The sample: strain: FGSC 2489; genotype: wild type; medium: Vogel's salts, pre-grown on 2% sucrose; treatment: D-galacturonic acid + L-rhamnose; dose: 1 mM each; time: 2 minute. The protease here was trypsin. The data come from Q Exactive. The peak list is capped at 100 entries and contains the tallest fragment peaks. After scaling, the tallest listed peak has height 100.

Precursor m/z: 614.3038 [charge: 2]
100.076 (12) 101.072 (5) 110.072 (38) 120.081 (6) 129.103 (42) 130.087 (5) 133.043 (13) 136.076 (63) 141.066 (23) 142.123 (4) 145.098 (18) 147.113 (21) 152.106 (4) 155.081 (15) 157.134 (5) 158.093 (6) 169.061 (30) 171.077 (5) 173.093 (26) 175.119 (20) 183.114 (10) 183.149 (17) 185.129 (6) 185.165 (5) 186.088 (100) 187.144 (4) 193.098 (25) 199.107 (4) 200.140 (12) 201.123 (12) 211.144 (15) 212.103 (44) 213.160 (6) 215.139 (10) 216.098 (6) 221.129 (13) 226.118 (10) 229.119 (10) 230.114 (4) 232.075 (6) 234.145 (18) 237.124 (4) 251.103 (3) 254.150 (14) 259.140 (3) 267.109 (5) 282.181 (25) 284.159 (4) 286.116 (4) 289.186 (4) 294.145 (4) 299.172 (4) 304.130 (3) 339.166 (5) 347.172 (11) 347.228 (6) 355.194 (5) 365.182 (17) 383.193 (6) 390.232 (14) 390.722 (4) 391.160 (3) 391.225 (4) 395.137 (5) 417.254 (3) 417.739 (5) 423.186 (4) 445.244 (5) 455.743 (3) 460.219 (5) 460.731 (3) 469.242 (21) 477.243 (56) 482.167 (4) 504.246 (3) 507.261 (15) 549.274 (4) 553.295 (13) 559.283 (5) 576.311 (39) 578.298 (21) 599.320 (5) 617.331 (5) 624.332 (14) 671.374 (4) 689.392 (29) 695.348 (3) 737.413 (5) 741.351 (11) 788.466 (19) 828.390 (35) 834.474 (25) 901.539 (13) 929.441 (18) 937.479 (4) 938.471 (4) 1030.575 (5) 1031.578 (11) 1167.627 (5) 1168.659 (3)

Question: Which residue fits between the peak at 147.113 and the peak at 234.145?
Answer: A difference of 87.032 is observed; it matches serine (S), residue mass 87.032.

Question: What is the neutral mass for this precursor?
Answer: It comes to 1226.593 Da, via (m/z − 1.00728) × 2.

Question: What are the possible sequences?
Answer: ANLTSYAC(cam)ISK
Est. probability: 99%

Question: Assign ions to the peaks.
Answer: 147.113 = y1, 234.145 = y2, 347.228 = y3, 507.261 = y4, 578.298 = y5, 828.390 = y7, 929.441 = y8, 186.088 = b2, 299.172 = b3, 129.103 = y1-H2O, 130.087 = y1-NH3, 169.061 = b2-NH3, 383.193 = b4-NH3, 469.242 = b5-H2O, 158.093 = a2, 395.137 = internal-YAC(cam), 423.186 = internal-TSYA, 133.043 = immonium C(cam), 136.076 = immonium Y